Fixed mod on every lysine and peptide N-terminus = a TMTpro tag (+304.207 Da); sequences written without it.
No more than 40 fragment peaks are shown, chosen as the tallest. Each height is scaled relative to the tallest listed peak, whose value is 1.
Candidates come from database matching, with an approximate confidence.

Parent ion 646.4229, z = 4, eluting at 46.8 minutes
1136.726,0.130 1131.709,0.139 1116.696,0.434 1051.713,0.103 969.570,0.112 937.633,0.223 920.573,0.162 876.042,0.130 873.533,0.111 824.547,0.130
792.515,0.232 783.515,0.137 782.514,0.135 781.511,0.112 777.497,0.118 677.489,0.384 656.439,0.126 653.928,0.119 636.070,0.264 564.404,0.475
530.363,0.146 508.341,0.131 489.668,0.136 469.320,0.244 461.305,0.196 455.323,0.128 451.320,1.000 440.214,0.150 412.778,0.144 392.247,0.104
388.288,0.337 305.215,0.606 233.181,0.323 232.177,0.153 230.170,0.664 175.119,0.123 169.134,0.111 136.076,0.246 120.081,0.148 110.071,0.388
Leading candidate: SKLPKPVQDLIK, very strong
Modifications: only the fixed ones | Elemental formula: C95[13C]28H212N20[15N]8O29 | Theoretical neutral mass: 2581.6677 Da | Cleavages seen: 9 of 11 | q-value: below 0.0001 | Protein match: Poly [ADP-ribose] polymerase 1 (PARP1, P09874) | Residues: 663-674 | Neutral mass: 2581.662 Da
Explained peaks:
1136.726,0.130 [?] 1131.709,0.139 [?] 1116.696,0.434 [y7] 1051.713,0.103 [?] 969.570,0.112 [internal-PKPVQD] 937.633,0.223 [b3] 920.573,0.162 [y5] 876.042,0.130 [?] 873.533,0.111 [?] 824.547,0.130 [b2]
792.515,0.232 [y4] 783.515,0.137 [?] 782.514,0.135 [?] 781.511,0.112 [?] 777.497,0.118 [?] 677.489,0.384 [y3] 656.439,0.126 [?] 653.928,0.119 [?] 636.070,0.264 [b9 3+] 564.404,0.475 [y2]
530.363,0.146 [internal-PK] 508.341,0.131 [?] 489.668,0.136 [b5 3+] 469.320,0.244 [b3 2+] 461.305,0.196 [?] 455.323,0.128 [?] 451.320,1.000 [y1] 440.214,0.150 [internal-PVQD] 412.778,0.144 [b2 2+] 392.247,0.104 [b1]
388.288,0.337 [?] 305.215,0.606 [cleaved tag] 233.181,0.323 [?] 232.177,0.153 [?] 230.170,0.664 [?] 175.119,0.123 [?] 169.134,0.111 [?] 136.076,0.246 [?] 120.081,0.148 [?] 110.071,0.388 [?]

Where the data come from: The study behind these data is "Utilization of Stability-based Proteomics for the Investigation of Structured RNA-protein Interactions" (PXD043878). The biological material was derived from Homo sapiens. Sample conditions: strain: LNCaP; material: nuclear lysate. Proteins were subjected to digestion with trypsin. Tandem mass spectra were obtained on Orbitrap Exploris 480 by means of HCD fragmentation.